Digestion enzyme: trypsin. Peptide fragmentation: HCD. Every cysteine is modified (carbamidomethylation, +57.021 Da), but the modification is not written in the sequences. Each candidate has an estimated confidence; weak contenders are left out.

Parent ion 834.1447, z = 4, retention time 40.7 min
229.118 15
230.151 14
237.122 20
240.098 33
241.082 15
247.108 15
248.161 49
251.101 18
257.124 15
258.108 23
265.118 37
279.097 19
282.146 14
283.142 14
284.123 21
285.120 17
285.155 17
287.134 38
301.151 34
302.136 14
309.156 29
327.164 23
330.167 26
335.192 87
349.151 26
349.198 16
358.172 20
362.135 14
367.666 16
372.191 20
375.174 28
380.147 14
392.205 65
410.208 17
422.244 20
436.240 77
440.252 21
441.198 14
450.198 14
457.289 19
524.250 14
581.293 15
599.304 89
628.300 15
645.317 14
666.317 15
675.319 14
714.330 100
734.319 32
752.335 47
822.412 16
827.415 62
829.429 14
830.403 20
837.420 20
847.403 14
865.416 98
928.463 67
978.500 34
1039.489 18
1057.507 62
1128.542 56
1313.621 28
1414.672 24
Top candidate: HMK(+100.02)EGSSIINSTSVNAYTGQAETLDYTSTK
Conf.: unlikely, 30%
Other possibilities: none of these, likely, 70%
Ion assignments:
m/z 714.330: y6
m/z 599.304: y5
m/z 335.192: y3
m/z 436.240: y4
m/z 928.463: y8
m/z 1057.507: y9
m/z 827.415: y7
m/z 1128.542: y10
m/z 248.161: y2
m/z 287.134: internal TGQ
m/z 265.118: internal YT
m/z 301.151: internal SVN
m/z 1313.621: y12
m/z 349.151: internal NAY
m/z 330.167: internal TLD
m/z 1414.672: y13
m/z 284.123: internal AET-H2O
m/z 372.191: internal SVNA
m/z 358.172: internal TGQA
m/z 237.122: internal YT-CO
m/z 279.097: internal DY
m/z 251.101: internal DY-CO
m/z 285.155: internal VNA
m/z 581.293: y5-H2O
m/z 257.124: internal GQA
m/z 229.118: internal LD
m/z 247.108: internal YT-H2O
m/z 283.142: internal SVN-H2O
m/z 302.136: internal AET
m/z 450.198: internal NAYT
m/z 380.147: internal DYT
m/z 230.151: y2-H2O
m/z 362.135: internal DYT-H2O